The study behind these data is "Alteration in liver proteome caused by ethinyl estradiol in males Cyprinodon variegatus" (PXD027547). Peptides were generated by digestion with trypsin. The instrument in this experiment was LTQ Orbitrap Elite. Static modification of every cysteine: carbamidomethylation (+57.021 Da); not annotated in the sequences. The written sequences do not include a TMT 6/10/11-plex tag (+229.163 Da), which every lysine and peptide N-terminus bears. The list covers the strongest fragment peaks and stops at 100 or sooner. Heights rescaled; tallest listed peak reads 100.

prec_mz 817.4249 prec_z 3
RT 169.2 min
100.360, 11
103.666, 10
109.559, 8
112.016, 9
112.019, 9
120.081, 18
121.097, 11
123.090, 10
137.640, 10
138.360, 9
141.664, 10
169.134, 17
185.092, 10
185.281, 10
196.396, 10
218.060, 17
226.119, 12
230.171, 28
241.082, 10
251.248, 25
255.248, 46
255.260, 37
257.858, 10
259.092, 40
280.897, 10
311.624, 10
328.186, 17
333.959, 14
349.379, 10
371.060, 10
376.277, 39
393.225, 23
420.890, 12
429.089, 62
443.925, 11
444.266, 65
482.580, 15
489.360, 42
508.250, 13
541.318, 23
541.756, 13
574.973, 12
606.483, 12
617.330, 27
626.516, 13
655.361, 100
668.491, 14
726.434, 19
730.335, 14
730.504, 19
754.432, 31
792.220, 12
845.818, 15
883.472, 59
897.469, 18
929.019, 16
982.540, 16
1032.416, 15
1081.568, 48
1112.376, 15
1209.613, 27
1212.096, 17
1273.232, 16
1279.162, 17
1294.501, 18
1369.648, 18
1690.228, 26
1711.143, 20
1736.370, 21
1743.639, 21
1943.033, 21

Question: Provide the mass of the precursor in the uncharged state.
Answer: With 1.00728 as the proton mass, (m/z − 1.00728) × 3 = 2449.253 Da.

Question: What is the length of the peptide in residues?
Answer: Its length is 20 residues.

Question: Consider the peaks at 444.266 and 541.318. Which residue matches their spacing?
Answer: Here the gap is 97.052, a match for proline (P) with its residue mass of 97.053.

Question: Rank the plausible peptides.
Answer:
* VDPNVEVVCGAPSIYLDFAR 0.99

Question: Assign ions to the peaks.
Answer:
655.361 b4
444.266 b2
883.472 b6
1081.568 y9
754.432 b5
230.171 whole tag
1209.613 y11
541.318 b3
393.225 y3
1943.033 b16
726.434 a5
897.469 y7
120.081 F immonium
1369.648 y12
328.186 internal VEV
982.540 b7
508.250 y4
226.119 internal GAP

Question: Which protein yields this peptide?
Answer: Triosephosphate isomerase (A0A3Q2DJX4), residues 32 to 51.

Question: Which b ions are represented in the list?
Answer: b2, b3, b4, b5, b6, b7 and b16.